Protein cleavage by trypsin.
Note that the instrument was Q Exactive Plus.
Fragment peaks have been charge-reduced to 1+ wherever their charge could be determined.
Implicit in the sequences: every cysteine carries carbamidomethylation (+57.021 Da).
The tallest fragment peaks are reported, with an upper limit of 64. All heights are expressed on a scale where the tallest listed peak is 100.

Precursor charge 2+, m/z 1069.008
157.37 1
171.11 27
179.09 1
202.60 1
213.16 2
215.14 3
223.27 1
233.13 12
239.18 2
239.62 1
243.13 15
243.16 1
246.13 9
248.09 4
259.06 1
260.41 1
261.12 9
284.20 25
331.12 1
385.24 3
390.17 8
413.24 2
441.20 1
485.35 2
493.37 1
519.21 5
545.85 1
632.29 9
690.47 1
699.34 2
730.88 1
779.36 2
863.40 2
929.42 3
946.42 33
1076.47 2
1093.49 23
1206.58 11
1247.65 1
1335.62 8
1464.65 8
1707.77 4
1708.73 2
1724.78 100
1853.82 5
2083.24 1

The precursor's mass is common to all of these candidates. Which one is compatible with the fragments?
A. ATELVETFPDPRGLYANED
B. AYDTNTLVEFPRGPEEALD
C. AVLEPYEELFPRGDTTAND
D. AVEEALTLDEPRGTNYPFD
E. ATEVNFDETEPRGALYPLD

Answer: C
Matches (b and y ions) = 0 for A, 1 for B, 11 for C, 1 for D and 0 for E.

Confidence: 99%
Labelled peaks:
171.11 → b2
213.16 → internal-VL
215.14 → internal-LE-28
233.13 → internal-PY-28
243.13 → internal-LE
248.09 → y2
261.12 → internal-PY
284.20 → b3
385.24 → a4
390.17 → internal-EPY
413.24 → b4
519.21 → internal-EPYE
632.29 → internal-PYEEL
946.42 → y9
1076.47 → y10-17
1093.49 → y10
1206.58 → y11
1335.62 → y12
1464.65 → y13
1724.78 → y15
1853.82 → y16